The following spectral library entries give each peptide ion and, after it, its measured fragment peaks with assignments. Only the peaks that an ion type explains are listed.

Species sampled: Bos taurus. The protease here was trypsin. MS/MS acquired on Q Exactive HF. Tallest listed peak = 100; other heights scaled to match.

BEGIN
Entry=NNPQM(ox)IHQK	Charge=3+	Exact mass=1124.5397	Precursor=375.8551
m/z & I & Annotation \\
84.045 & 30 & imm(Q-NH3) \\
84.081 & 56 & imm(K-NH3) \\
86.097 & 48 & imm(L/I) \\
87.056 & 79 & a1 \\
101.071 & 26 & imm(Q) \\
110.072 & 43 & imm(H) \\
129.102 & 72 & y1-H2O \\
130.086 & 22 & y1-NH3 \\
147.113 & 51 & y1 \\
212.067 & 54 & b2-NH3 \\
229.093 & 26 & b2 \\
257.160 & 14 & y2-H2O \\
258.145 & 22 & y2-NH3 \\
275.170 & 19 & y2 \\
299.825 & 24 & y7+++ \\
336.678 & 14 & y5++ \\
340.160 & 9 & int(NPQ) \\
373.155 & 9 & int(PQM(ox)) \\
392.196 & 28 & y6-NH3++ \\
412.229 & 19 & y3 \\
417.236 & 50 & y7-CH4SO++ \\
449.234 & 100 & y7++ \\
508.292 & 15 & y4-NH3 \\
525.316 & 11 & y4 \\
608.347 & 14 & y5-CH4SO \\
623.296 & 14 & int(PQM(ox)IH) \\
672.348 & 18 & y5 \\
END
P(correct): 0.99